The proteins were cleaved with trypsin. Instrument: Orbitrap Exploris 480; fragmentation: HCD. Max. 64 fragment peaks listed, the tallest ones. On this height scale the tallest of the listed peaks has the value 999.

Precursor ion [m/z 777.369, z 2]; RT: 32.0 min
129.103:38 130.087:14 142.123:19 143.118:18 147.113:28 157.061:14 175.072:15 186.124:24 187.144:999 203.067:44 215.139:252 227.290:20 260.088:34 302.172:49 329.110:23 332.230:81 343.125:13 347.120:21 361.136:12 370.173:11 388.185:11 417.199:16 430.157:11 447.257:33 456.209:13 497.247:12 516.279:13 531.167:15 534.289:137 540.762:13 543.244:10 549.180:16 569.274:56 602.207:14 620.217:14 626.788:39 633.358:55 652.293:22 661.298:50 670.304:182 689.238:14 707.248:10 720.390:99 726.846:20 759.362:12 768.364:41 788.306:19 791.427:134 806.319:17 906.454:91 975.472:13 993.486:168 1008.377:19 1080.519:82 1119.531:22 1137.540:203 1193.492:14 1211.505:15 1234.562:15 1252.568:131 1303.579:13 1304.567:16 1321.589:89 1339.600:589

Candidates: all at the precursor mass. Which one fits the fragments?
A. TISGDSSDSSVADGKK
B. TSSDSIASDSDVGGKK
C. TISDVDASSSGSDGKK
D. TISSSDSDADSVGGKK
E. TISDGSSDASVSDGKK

E = TISDGSSDASVSDGKK. Compare the matched b and y ions: 16 for A, 3 for B, 14 for C, 9 for D and 22 for E.

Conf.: 99%
Explained peaks: 187.144 -> a2, 1339.600 -> y14, 215.139 -> b2, 1137.540 -> y12, 670.304 -> y14^2, 993.486 -> y10, 534.289 -> y5, 791.427 -> y8, 1252.568 -> y13, 720.390 -> y7, 906.454 -> y9, 1321.589 -> y14-H2O, 1080.519 -> y11, 332.230 -> y3, 569.274 -> y12^2, 633.358 -> y6, 661.298 -> y14-H2O^2, 302.172 -> b3, 203.067 -> internal SD, 768.364 -> prec-H2O^2, 626.788 -> y13^2, 129.103 -> y1-H2O, 260.088 -> internal SDG, 447.257 -> y4, 147.113 -> y1, 186.124 -> internal GK, 1119.531 -> y12-H2O, 347.120 -> internal SDGS, 726.846 -> y15^2, 417.199 -> b4, 1234.562 -> y13-H2O, 175.072 -> internal SS, 157.061 -> internal SS-H2O, 130.087 -> y1-NH3, 975.472 -> y10-H2O, 456.209 -> b5-H2O, 540.762 -> y11^2, 516.279 -> y5-H2O, 497.247 -> y10^2, 361.136 -> internal SSDA, 388.185 -> internal SDGK, 543.244 -> b6-H2O